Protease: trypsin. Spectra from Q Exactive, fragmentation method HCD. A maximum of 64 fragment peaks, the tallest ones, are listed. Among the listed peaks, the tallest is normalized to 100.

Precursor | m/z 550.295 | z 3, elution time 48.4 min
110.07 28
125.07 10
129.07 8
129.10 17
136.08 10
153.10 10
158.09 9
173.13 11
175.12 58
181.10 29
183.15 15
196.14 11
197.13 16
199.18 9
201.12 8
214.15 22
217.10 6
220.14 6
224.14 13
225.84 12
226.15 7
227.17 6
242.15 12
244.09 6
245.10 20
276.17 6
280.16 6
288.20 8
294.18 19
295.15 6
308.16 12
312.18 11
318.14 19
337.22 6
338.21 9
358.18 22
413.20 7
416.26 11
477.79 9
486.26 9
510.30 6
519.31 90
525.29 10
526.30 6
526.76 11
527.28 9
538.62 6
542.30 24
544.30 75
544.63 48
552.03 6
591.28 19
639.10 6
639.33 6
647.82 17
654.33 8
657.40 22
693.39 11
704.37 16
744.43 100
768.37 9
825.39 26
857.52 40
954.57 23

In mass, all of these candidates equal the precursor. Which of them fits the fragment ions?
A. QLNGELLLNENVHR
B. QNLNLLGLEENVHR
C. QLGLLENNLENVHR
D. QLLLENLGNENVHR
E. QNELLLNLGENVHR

Answer: D

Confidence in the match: confident, 99%
Peak identities: y1 175.12, y2 312.18, y4 525.29, y5 654.33, y6 768.37, y7 825.39, y7++ 413.20, y9++ 526.76, y10++ 591.28, y11++ 647.82, y12++ 704.37, b2 242.15, y1-NH3 158.09, y2-NH3 295.15, b2-H2O 224.14, b3-H2O 337.22, b3-NH3 338.21, b6-H2O 693.39, a2 214.15, p-H2O+++ 544.30, p-NH3+++ 544.63, H immonium 110.07